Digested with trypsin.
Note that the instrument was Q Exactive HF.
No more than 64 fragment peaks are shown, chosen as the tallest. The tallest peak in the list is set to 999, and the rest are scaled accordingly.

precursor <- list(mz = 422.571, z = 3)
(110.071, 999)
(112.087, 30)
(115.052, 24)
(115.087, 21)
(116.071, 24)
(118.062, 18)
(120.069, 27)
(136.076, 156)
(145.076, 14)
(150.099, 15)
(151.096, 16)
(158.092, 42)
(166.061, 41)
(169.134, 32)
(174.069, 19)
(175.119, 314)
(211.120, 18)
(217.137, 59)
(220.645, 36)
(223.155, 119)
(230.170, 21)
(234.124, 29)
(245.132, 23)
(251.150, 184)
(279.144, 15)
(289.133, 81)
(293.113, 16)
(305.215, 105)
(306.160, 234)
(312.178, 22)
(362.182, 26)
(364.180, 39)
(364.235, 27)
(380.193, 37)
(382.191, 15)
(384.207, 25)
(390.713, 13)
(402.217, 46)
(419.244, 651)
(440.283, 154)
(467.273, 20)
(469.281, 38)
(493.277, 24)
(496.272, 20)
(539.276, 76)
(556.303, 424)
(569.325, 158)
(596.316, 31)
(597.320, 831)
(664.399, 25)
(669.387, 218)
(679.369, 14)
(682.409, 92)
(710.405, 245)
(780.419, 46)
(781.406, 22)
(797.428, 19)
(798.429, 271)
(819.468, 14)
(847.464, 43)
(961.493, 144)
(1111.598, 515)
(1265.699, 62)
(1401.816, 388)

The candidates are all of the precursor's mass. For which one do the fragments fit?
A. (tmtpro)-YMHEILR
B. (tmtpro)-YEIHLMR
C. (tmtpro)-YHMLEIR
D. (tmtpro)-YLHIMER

Answer: B

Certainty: 99%
Fragment annotation:
* 110.07 = imm. H
* 112.09 = imm. R-NH3
* 136.08 = imm. Y
* 158.09 = y1-NH3+
* 175.12 = y1+
* 217.14 = internal LM-CO
* 223.16 = internal IH-CO
* 245.13 = internal LM
* 251.15 = internal IH
* 289.13 = y2-NH3+
* 305.22 = whole tag
* 306.16 = y2+
* 362.18 = internal EIH-H2O
* 364.24 = internal IHL
* 380.19 = internal EIH
* 382.19 = internal HLM
* 390.71 = y6-H2O++
* 402.22 = y3-NH3+
* 419.24 = y3+
* 440.28 = a1+
* 493.28 = internal EIHL
* 539.28 = y4-NH3+
* 556.30 = y4+
* 569.33 = a2+
* 597.32 = b2+
* 669.39 = y5+
* 682.41 = a3+
* 710.41 = b3+
* 780.42 = y6-H2O+
* 781.41 = y6-NH3+
* 798.43 = y6+
* 819.47 = a4+
* 847.46 = b4+
* 1265.70 = prec+